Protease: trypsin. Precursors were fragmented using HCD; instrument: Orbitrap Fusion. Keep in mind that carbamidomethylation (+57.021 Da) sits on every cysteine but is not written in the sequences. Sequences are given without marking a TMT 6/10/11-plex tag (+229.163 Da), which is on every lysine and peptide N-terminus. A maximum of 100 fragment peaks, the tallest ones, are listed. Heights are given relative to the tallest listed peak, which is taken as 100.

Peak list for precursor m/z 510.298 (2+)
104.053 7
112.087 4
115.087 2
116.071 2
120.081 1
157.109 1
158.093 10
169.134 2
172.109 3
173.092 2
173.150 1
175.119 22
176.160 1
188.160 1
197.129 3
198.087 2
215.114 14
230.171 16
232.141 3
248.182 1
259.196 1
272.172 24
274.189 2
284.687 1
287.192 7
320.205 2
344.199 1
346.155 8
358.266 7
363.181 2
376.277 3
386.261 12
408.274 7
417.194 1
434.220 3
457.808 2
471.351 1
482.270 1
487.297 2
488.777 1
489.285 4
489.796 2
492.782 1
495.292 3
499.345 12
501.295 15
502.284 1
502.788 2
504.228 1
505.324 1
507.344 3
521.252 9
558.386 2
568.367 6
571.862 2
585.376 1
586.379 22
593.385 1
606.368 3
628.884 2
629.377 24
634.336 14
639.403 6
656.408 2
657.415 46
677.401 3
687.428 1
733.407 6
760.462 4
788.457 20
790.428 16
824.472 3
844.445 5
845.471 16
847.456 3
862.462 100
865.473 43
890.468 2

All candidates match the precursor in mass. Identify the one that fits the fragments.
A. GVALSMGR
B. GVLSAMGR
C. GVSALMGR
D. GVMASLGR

Answer: B
b and y ions matched to peaks: 10 for A, 14 for B, 10 for C and 8 for D.

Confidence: 0.99
Annotated peaks: y1 175.119 | y2 232.141 | y3 363.181 | y4 434.220 | y5 521.252 | y6 634.336 | y7 733.407 | b1 287.192 | b2 386.261 | b3 499.345 | b4 586.379 | b5 657.415 | b6 788.457 | b7 845.471 | y1-18 157.109 | y1-17 158.093 | y2-17 215.114 | y3-17 346.155 | y4-17 417.194 | y5-17 504.228 | b4-18 568.367 | b5-18 639.403 | a1 259.196 | a2 358.266 | a3 471.351 | a4 558.386 | a6 760.462 | precursor-18^2 501.295 | imm. M 104.053 | imm. R-17 112.087 | whole tag 230.171